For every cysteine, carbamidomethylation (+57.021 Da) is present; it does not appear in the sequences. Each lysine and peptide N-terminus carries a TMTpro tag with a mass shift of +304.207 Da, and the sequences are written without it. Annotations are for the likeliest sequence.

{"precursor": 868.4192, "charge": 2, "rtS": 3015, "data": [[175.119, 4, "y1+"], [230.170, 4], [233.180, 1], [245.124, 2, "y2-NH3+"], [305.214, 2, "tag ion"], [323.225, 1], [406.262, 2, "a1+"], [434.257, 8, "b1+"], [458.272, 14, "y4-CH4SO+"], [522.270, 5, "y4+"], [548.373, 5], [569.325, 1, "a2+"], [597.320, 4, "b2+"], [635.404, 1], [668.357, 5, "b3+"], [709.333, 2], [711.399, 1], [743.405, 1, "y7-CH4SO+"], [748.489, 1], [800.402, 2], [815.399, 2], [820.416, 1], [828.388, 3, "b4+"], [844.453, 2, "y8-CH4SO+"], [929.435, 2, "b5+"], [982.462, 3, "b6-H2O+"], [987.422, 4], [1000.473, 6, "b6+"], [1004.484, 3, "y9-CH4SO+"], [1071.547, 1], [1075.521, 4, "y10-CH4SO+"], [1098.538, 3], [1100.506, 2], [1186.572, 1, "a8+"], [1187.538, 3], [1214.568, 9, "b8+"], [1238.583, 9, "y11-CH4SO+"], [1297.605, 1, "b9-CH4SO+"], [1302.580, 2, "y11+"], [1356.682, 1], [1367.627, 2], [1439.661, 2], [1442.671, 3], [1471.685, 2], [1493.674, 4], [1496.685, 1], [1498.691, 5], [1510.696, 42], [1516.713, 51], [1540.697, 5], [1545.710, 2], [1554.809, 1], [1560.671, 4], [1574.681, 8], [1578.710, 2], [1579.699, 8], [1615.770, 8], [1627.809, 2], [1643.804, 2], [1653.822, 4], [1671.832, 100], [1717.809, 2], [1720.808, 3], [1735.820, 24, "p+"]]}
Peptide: EYACTAVDM(ox)ISR - good, 90%
Mods: oxidation on M9 | Molecular formula: C66[13C]7H119N17[15N]2O25S2 | Calculated mass: 1734.8241 Da | Matched intensity: 28% | Cleavages seen: 8 of 11 | From protein: Glycerol-3-phosphate dehydrogenase, mitochondrial (Gpd2, P35571) | Residues: 543-554 | Residues whose order the peaks leave open: V7-D8, M9-S11
Looks chimeric with: SDSDYDLSPK/2 at m/z 867.96, with y2+ 548.373 | y3+ 635.404 | b4+ 709.333 | y4+ 748.489 | b6+ 987.422 | b7+ 1100.506 | b8+ 1187.538

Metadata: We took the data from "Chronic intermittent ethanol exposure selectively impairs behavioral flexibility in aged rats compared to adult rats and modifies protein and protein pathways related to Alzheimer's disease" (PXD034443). Organism of origin: Rattus norvegicus. Sample details: material: hippocampus; time: young adult (8 weeks old at start); tmt mix: ethanol gavage and water gavage rats; fraction: 16. Enzyme used for proteolysis: trypsin. The experiment used Q Exactive HF as its mass spectrometer.